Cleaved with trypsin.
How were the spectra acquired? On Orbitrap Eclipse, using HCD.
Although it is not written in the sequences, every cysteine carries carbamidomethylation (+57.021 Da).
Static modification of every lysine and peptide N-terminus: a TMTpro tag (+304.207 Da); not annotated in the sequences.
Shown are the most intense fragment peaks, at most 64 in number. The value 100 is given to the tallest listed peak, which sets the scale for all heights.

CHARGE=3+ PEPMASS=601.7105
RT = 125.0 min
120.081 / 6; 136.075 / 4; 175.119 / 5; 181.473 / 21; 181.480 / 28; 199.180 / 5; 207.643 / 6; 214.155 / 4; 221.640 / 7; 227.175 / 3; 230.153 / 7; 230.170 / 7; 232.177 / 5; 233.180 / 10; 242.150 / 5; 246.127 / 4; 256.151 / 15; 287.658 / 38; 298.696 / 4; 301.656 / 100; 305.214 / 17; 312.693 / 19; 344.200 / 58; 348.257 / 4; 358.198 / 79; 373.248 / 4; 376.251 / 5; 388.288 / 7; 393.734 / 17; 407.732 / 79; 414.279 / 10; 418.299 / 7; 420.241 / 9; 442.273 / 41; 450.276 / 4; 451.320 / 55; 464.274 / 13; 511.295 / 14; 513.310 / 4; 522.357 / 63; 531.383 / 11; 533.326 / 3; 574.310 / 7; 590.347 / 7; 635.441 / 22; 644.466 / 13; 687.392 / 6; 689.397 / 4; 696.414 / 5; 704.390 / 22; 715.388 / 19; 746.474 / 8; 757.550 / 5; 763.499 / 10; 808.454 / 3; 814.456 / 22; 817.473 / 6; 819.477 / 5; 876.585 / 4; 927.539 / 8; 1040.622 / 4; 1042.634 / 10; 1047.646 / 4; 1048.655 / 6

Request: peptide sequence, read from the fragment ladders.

With a charge of 3+, the precursor at m/z 601.7105 amounts to 1802.110 Da as a neutral molecule.

The y series is read from the C-terminus and starts from water plus a proton (19.018):
y1 451.320: +432.302 = K(+304.21)
y2 522.357: +71.037 = A
y3 635.441: +113.084 = L/I
y4 763.499: +128.058 = Q
y5 876.585: +113.086 = L/I
Remaining mass between the last y ion and MH+: 926.53 = a gap, not read here

Reading the b ions from the N-terminus, with a proton (1.007) as the start:
b1 442.273: +441.266 = H with the terminal +304.21
b3 715.388: +273.115 = maybe C(+57.02) + L/I, or S + W; order not shown
b4 814.456: +99.068 = V
b5 927.539: +113.083 = L/I
b6 1040.622: +113.083 = L/I

These singly charged ions give only part of the sequence: H[273.115]VLLQLAK. Any L could be I.

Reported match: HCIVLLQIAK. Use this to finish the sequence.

273.115: C[+57.0215]I, 273.115 by calculation
Whole peptide: calculated 1802.110 Da, measured 1802.110.

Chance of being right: 0.99
Peak identities: [(199.18, "internal LL-CO"), (214.16, "internal LQ-CO"), (221.64, "b1 2+"), (227.18, "internal LL"), (242.15, "internal LQ"), (301.66, "b2 2+"), (305.21, "intact tag"), (358.20, "b3 2+"), (407.73, "b4 2+"), (414.28, "a1"), (442.27, "b1"), (451.32, "y1"), (464.27, "b5 2+"), (522.36, "y2"), (574.31, "a2"), (635.44, "y3"), (687.39, "a3"), (715.39, "b3"), (746.47, "y4-NH3"), (763.50, "y4"), (814.46, "b4"), (876.59, "y5"), (927.54, "b5"), (1040.62, "b6")]